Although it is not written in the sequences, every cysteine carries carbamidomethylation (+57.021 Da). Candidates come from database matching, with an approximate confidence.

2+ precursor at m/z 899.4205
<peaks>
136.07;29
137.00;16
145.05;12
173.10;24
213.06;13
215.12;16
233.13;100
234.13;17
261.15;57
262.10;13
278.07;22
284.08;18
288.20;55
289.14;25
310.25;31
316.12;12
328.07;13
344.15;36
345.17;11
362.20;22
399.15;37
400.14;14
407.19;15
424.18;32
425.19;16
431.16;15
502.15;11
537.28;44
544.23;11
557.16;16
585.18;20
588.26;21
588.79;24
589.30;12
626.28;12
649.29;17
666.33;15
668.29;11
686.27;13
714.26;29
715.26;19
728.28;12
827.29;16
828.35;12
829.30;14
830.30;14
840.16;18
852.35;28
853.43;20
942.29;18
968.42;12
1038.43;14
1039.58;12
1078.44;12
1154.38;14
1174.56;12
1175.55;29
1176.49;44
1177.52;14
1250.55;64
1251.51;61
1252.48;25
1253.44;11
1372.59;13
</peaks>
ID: FLTADPDADWEINYK
Certainty: 0.99
Modifications: none | Intensity explained: 42% | Protein's organism: Trichodesmium erythraeum
Peaks accounted for: {"310.25": "y2", "424.18": "y3", "537.28": "y4", "666.33": "y5", "852.35": "y6", "1038.43": "y8", "1250.55": "y10", "261.15": "b2", "362.20": "b3", "407.19": "y3-NH3", "649.29": "y5-NH3", "344.15": "b3-H2O", "233.13": "a2", "136.07": "imm(Y)", "853.43": "y6 isotope", "1039.58": "y8 isotope", "1251.51": "y10 isotope"}

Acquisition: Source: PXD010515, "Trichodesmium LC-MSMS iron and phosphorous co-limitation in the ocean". Derived from Trichodesmium erythraeum IMS101. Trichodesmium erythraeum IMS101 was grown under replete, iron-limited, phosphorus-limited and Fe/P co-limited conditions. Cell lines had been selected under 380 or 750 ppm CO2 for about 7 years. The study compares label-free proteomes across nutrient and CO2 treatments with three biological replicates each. The sample: strain: IMS101. The digesting enzyme was trypsin. Spectra were acquired on Orbitrap Fusion. Fragment masses are of low resolution, good to about 0.5 m/z.